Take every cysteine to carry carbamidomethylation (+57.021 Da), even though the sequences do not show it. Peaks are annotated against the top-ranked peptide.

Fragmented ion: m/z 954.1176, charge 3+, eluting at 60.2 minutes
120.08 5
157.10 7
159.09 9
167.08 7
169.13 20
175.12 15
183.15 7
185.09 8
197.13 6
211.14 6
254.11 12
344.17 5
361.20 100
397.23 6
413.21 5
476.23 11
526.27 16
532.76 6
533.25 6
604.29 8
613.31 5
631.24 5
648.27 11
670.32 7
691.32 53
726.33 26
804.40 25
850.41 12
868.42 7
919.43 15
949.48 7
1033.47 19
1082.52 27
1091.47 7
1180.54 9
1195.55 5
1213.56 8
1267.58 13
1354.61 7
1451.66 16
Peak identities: 361.20 y2 | 691.32 y5 | 1082.52 b10 | 726.33 y12++ | 804.40 y6 | 169.13 internal-PV-CO | 1033.47 y8 | 526.27 b4 | 1451.66 y12 | 919.43 y7 | 175.12 y1 | 1267.58 y10 | 850.41 b8-H2O | 648.27 internal-PSSFND | 476.23 y3 | 159.09 imm. W | 1180.54 y9 | 1213.56 b11 | 185.09 internal-PS | 604.29 y4 | 1354.61 y11 | 167.08 internal-PS-H2O | 183.15 a2 | 670.32 b6 | 949.48 b9-H2O | 868.42 b8 | 157.10 internal-PS-CO | 211.14 b2 | 397.23 b3 | 197.13 internal-PV | 1195.55 b11-H2O | 344.17 y2-NH3 | 120.08 imm. F | 413.21 internal-PTVD
Proposed sequence: PLWESGPTVDMPVPSSFNDISQDWR
Assignment confidence: 99%
Also possible: none in contention
Modifications: none; Precursor error: +4.7 ppm; Intensity explained: 93%; Cleavages seen: 19 of 24; From protein: Beta-glucuronidase (GUSB, P08236); Protein's organism: Homo sapiens; Neutral mass: 2859.331 Da

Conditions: The sample was prepared from Homo sapiens. Cleaved with trypsin. The fragmentation method was HCD.